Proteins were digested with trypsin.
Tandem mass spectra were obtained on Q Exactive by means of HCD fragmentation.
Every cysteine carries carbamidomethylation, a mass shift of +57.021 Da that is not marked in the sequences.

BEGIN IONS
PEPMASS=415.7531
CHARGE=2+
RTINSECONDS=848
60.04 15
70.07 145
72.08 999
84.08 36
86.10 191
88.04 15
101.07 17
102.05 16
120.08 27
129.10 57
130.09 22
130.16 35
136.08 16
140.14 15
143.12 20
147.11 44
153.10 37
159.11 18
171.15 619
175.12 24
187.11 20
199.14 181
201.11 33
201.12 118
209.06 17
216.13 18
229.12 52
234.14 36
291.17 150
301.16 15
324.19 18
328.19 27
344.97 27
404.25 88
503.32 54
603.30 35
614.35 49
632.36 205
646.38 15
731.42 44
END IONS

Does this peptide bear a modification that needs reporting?
Modifications to report: none.

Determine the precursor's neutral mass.
829.492 Da; that is (m/z − 1.00728) times 2.

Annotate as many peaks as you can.
147.11 is y1+; 234.14 is y2+; 291.17 is y3+; 404.25 is y4+; 503.32 is y5+; 632.36 is y6+; 731.42 is y7+; 199.14 is b2+; 328.19 is b3+; 129.10 is y1-H2O+; 130.09 is y1-NH3+; 216.13 is y2-H2O+; 614.35 is y6-H2O+; 171.15 is a2+; 201.12 is internal VE-CO; 229.12 is internal VE; 60.04 is S immonium; 72.08 is V immonium; 84.08 is K-NH3 immonium; 86.10 is L/I immonium; 102.05 is E immonium

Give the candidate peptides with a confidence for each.
VVEVLGSK
Reliability: 99%

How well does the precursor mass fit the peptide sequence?
Calc. m/z 415.7527, error +0.9 ppm.

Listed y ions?
y1, y2, y3, y4, y5, y6 and y7.